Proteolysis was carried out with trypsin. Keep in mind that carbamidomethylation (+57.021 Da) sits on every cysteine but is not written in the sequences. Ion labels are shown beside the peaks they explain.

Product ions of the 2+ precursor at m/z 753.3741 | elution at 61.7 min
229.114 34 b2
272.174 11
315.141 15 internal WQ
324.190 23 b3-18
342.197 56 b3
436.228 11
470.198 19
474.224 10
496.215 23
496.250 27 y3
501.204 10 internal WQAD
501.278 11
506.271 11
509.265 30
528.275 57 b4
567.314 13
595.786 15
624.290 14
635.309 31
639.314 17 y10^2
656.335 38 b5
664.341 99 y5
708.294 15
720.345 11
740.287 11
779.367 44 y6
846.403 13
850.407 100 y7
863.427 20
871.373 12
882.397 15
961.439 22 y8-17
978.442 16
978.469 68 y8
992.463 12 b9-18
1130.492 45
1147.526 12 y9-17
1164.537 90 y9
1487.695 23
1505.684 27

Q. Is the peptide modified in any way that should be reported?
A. Negative.

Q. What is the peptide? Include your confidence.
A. EVIWQADPAYWK [99%]

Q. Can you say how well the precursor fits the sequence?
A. The error is -0.9 ppm relative to the theoretical m/z of 753.3748.

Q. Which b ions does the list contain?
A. b2, b3, b4 and b5.

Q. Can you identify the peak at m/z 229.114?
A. m/z 229.114 represents b2, namely the first 2 residues (EV), charge 1+.